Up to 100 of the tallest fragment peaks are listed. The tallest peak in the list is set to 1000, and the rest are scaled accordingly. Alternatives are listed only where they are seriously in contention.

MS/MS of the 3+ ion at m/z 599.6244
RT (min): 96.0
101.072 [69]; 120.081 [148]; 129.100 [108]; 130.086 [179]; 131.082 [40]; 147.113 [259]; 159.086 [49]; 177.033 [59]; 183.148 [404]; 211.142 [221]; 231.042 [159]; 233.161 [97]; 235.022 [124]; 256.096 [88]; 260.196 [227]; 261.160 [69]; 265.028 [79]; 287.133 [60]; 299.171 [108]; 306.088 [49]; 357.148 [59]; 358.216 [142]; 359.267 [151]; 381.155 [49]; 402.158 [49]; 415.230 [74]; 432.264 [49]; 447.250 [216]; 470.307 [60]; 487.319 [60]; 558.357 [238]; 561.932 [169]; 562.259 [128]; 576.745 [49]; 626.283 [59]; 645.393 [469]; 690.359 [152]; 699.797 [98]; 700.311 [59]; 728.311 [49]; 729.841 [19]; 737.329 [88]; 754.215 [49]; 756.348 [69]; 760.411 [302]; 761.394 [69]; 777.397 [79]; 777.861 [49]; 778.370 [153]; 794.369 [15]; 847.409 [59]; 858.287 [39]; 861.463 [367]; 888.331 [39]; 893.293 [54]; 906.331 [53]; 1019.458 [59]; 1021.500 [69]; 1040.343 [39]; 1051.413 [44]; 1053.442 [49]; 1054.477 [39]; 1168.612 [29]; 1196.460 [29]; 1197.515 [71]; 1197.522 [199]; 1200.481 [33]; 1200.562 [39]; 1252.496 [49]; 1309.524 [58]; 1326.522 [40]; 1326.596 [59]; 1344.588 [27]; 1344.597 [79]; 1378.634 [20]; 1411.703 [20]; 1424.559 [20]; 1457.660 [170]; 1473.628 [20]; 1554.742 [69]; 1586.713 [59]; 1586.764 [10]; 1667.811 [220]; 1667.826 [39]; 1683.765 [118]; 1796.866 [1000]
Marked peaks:
m/z 147.113: y1
m/z 260.196: y2
m/z 359.267: y3
m/z 487.319: y4
m/z 558.357: y5
m/z 645.393: y6
m/z 760.411: y7
m/z 861.463: y8
m/z 1473.628: y11
m/z 737.329: y11^2+
m/z 1586.713: y12
m/z 1683.765: y13
m/z 211.142: b2
m/z 129.100: y1-H2O
m/z 130.086: y1-NH3
m/z 1252.496: y9-NH3
m/z 626.283: y9-H2O^2+
m/z 1309.524: y10-NH3
m/z 728.311: y11-H2O^2+
m/z 183.148: a2
m/z 287.133: internal SAQ
m/z 299.171: internal AQV
m/z 402.158: internal DSAQ
m/z 415.230: internal PLFG
m/z 101.072: imm. Q
m/z 120.081: imm. F
Assignment: LPLFGC(gsh)TDSAQVLK 0.80
Neutral mass: 1795.851 Da

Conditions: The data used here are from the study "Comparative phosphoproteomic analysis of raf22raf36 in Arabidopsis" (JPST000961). The biological source of the sample is Arabidopsis thaliana. Protease for the digest: trypsin. Measurements were performed with TripleTOF 5600 as the instrument.